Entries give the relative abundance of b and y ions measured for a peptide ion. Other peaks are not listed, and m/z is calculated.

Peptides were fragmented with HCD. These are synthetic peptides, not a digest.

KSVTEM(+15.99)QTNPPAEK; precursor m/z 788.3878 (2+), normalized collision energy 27
444.245 7 <y4>
541.298 47 <y5>
756.389 100 <y7>
1035.478 33 <b9>
1261.573 7 <y11>

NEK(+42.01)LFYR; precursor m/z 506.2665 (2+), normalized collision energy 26
175.119 16 <y1>
244.093 23 <b2>
338.182 30 <y2>
384.724 14 <y5²⁺>
414.198 46 <b3>
449.245 8 <y6²⁺>
485.251 78 <y3>
527.282 8 <b4>
598.335 100 <y4>
674.351 2 <b5>
768.440 86 <y5>
897.483 8 <y6>

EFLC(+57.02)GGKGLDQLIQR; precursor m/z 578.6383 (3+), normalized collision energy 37
175.119 29 <y1>
208.634 2 <y3²⁺>
277.118 26 <b2>
303.178 33 <y2>
416.262 57 <y3>
529.346 31 <y4>
535.819 14 <y9²⁺>
564.330 13 <y10²⁺>
592.841 36 <y11²⁺>
657.404 53 <y5>
672.856 65 <y12²⁺>
729.398 24 <y13²⁺>
772.431 42 <y6>
885.515 18 <y7>
942.537 100 <y8>
1070.632 9 <y9>
1127.653 4 <y10>
1184.675 17 <y11>

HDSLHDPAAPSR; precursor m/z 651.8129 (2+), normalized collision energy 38
175.119 9 <y1>
253.093 34 <b2>
340.125 12 <b3>
359.204 6 <y3>
425.712 3 <y8²⁺>
430.241 2 <y4>
453.209 12 <b4>
472.715 3 <b9²⁺>
521.241 4 <b10²⁺>
583.283 1 <y11²⁺>
590.268 3 <b5>
598.331 100 <y6>
705.295 10 <b6>
713.358 8 <y7>
850.417 9 <y8>
944.422 1 <b9>
963.501 3 <y9>
1050.533 8 <y10>
1165.560 5 <y11>